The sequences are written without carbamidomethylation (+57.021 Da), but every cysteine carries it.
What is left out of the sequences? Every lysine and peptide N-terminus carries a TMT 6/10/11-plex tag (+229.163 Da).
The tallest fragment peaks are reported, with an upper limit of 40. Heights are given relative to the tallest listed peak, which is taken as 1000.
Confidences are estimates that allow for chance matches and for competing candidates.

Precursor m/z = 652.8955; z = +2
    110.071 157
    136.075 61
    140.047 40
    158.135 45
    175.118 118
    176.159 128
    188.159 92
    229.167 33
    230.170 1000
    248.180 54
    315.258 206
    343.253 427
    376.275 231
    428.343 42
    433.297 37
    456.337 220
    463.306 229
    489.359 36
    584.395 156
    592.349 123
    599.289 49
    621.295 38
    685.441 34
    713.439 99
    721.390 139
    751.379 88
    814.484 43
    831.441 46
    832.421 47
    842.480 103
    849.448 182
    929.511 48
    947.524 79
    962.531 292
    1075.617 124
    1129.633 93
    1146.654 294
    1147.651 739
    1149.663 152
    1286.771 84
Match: LLQEESK
P(correct): 0.99
Modified residues: only the fixed ones
Formula: C52[13C]8H103N11[15N]2O18
Monoisotopic mass: 1303.7753 Da
Intensity explained: 59%
Backbone bonds with an ion: 6 of 6
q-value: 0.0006
Protein: LEM domain-containing protein (NEMVEDRAFT_v1g200670, A7RQP3)
Location: 73-79
Fragment ions: y1+ (376.275), y2+ (463.306), y3+ (592.349), y4+ (721.390), y5+ (849.448), y6+ (962.531), b1+ (343.253), b2+ (456.337), b3+ (584.395), b4+ (713.439), b5+ (842.480), b6+ (929.511), y5-H2O+ (831.441), y5-NH3+ (832.421), a1+ (315.258), a2+ (428.343), a4+ (685.441), a5+ (814.484), tag ion (230.170)

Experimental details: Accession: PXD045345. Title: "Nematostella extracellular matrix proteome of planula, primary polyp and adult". The biological material was derived from Nematostella vectensis. Experimental condition: material: decellularized mesoglea (extracellular matrix). Protease for the digest: trypsin. The experiment used Q Exactive as its mass spectrometer.